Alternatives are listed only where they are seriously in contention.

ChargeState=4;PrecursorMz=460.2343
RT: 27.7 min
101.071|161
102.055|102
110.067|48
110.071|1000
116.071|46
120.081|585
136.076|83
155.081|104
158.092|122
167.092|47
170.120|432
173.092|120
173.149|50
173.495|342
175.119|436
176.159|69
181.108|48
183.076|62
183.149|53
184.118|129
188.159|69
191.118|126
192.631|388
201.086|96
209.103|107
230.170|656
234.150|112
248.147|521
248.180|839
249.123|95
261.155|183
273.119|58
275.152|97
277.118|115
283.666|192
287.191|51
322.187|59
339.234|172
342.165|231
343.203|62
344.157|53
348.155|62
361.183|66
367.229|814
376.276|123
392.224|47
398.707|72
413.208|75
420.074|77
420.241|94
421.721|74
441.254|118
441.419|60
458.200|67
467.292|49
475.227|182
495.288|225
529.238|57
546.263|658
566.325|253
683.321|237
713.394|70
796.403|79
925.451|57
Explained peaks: y1 +R = 175.119, y3 +AD = 361.183, y4 +N = 475.227, y5 +A = 546.263, y6 +H = 683.321, y6++ = 342.165, y7 +L = 796.403, y7++ = 398.707, y8 +E = 925.451, b1 +[+229.1629]-H = 367.229, b1++ = 184.118, b2 +Q = 495.288, b2++ = 248.147, b3 +A = 566.325, b3++ = 283.666, b4 +F = 713.394, b5++ +E = 421.721, y1-NH3 = 158.092, y2-NH3 = 273.119, y3-NH3 = 344.157, y4-NH3 = 458.200, y5-NH3 = 529.238, b3-NH3++ = 275.152, b5-NH3++ = 413.208, a1 = 339.234, a2 = 467.292, EA-CO internal = 173.092, HA-CO internal = 181.108, EA-H2O internal = 183.076, EA internal = 201.086, HA internal = 209.103, FE-CO internal = 249.123, FE internal = 277.118, LHA internal = 322.187, AFE internal = 348.155, imm(Q) = 101.071, imm(E) = 102.055, imm(H) = 110.071, imm(F) = 120.081, cleaved tag = 230.170
Top candidate: [+229.1629]-HQAFEAELHANADR
Certainty: near certain
Modified residues: a TMT 6/10/11-plex tag on the N-terminus
Chemical formula: C76[13C]4H121N24[15N]O25
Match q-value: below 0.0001
Organism: Sus scrofa
Measured neutral mass: 1836.908 Da
Order not fixed by the main ion series: A12-D13

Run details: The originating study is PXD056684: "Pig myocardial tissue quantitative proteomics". The sample derives from Sus scrofa domesticus. The study asks how low cumulative doses of doxorubicin affect the myocardium of pigs with pre-existing left ventricular pressure overload from aortic banding. Sixteen pigs were split into control, doxorubicin, banding and banding plus doxorubicin groups, and the heart tissue was analysed by TMT10plex quantitative proteomics, with groups mixed within each multiplex run. The sample: strain: Large White; material: myocardial tissue. Enzymatic digestion was performed using trypsin. Fragment spectra were generated by HCD and measured on Orbitrap Fusion.